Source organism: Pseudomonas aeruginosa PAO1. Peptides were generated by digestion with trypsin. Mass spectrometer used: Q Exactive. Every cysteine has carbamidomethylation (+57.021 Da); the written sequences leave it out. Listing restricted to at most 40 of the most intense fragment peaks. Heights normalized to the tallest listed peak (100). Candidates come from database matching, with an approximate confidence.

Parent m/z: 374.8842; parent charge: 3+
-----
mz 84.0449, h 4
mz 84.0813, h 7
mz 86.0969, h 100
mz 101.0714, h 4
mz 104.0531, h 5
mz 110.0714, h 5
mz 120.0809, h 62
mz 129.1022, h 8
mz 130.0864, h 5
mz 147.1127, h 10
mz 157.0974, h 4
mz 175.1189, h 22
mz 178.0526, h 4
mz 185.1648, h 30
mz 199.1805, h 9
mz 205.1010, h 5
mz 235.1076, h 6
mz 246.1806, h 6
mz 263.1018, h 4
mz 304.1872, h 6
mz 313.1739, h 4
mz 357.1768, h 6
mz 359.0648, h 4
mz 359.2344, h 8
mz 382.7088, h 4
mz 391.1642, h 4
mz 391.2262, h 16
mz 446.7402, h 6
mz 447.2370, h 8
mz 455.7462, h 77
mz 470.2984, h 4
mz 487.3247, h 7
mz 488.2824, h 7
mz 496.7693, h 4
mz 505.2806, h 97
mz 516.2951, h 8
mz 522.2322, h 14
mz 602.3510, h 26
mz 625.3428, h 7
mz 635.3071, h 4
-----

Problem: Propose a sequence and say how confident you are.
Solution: LVERHEALR
How sure: 99%

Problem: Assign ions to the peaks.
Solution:
m/z 84.0449: imm(E-H2O)
m/z 86.0969: imm(L/I)
m/z 110.0714: imm(H)
m/z 175.1189: y1
m/z 185.1648: a2
m/z 313.1739: y5 2+
m/z 382.7088: b6 2+
m/z 391.2262: y6 2+
m/z 446.7402: y7-H2O 2+
m/z 447.2370: y7-NH3 2+
m/z 455.7462: y7 2+
m/z 488.2824: y4
m/z 496.7693: y8-NH3 2+
m/z 505.2806: y8 2+
m/z 625.3428: y5

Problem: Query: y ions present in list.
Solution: y1, y4, y5, y6, y7 and y8.

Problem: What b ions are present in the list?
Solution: b6.

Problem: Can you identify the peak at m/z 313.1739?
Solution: The annotation at m/z 313.1739 is y5 2+, which stands for the last 5 residues (HEALR), charge 2+.

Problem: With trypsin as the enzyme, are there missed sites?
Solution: Yes, 1; the enzyme did not cut after R4.